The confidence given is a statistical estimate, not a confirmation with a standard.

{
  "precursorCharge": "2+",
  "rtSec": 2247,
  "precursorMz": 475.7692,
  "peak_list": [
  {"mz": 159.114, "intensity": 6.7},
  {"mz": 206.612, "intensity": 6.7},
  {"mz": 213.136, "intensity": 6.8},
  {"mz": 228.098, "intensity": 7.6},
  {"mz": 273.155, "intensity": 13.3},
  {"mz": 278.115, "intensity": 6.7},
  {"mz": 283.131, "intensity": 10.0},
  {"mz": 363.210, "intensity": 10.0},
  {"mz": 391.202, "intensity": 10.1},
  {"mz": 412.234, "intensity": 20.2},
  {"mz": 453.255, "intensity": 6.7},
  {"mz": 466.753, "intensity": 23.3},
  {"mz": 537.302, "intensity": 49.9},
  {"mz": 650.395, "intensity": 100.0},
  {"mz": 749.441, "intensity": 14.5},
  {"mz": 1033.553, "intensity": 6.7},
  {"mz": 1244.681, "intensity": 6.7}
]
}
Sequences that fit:
1) GGSVLGGYLK (prob. 90%)
Formula: C43H71N11O13; Precursor error: +0.6 ppm; Bond coverage: 3 of 9; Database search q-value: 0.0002; Source protein: Sodium/glucose cotransporter 4 (Slc5a9, Q8VDT1); Location: 312-321; Protein's organism: Mus musculus; Stretches of unproven order: G1-S3, G6-K10
Peaks accounted for:
278.115,int GGY
537.302,y5
650.395,y6
749.441,y7

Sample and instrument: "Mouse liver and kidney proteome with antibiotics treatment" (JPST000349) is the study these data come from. The sample was prepared from Mus musculus. The sample: material: kidney. Proteolysis: trypsin. Spectrometer: TripleTOF 5600.